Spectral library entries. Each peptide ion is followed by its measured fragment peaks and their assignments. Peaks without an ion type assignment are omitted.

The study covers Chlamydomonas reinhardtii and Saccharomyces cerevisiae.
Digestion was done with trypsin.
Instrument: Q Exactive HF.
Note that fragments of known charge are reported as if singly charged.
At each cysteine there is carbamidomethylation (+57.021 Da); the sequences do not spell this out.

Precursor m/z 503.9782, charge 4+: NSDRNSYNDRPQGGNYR
158.093 3 y1-17
175.120 15 y1
566.270 15 y5
570.228 5 b5-17
580.270 8 y10-17^2
604.613 8 y15^3
657.259 5 b6-17
670.313 9 y11^2
791.379 17 y7
947.484 13 y8
1062.509 19 y9
1176.552 100 y10
1898.838 34 y16
Assignment confidence: 0.99

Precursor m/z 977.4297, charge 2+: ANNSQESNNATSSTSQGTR
175.120 22 y1
186.088 19 b2
548.274 42 y5
649.321 37 y6
736.349 36 y7
823.389 57 y8
924.428 100 y9
995.468 45 y10
1109.517 48 y11
1223.558 21 y12
1310.588 73 y13
1439.629 40 y14
Assignment confidence: 0.99